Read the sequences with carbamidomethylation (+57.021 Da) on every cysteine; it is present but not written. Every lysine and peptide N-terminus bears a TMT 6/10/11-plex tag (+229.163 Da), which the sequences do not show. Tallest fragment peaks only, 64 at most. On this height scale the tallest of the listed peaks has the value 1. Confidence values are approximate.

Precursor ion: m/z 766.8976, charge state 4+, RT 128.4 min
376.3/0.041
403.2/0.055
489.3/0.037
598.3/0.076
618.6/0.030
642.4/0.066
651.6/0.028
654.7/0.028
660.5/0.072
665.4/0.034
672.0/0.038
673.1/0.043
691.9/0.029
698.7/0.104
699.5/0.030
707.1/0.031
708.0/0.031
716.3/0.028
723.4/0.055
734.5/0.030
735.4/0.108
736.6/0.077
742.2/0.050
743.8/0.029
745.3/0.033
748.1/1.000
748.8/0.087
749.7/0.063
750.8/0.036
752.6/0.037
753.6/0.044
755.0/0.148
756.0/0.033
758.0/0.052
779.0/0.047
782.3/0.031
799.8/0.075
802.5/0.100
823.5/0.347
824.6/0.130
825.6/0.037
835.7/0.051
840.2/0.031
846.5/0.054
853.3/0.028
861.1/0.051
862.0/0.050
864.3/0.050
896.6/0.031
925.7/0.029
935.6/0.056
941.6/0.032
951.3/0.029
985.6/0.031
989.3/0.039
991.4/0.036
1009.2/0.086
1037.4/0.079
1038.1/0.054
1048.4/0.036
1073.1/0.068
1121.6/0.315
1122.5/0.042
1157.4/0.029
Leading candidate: TDITYPAGFM[Oxidation]DVISIDKTGENFR (firm)
Modified residues: oxidation on M10
Calculated mass: 3063.5629 Da
Precursor mass error: -0.5 ppm
Share of listed intensity explained: 50%
Protein: Small ribosomal subunit protein eS4, X isoform (RPS4X, P62701)
Protein positions: 78-100
Species: Homo sapiens
Precursor neutral mass: 3063.561 Da
Stretches of unproven order: T1-T4, P6-A7, F9-V12, S14-K17, T18-R23
Fragment matches:
y18(3+): 748.1
b5: 823.5
y18(2+): 1121.6
y11(2+): 755.0
b5 iso1: 824.6
y10(2+): 698.7
y19(3+): 802.5
y15(2+): 1009.2
b4: 660.5
y6: 723.4
b7: 991.4

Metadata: The sample derives from Homo sapiens. Recorded for this sample: fraction: 17. Peptides were generated by digestion with trypsin. Fragmentation: CID; instrument: Orbitrap Fusion Lumos. Fragments were measured at unit resolution, so match them within 0.5 m/z.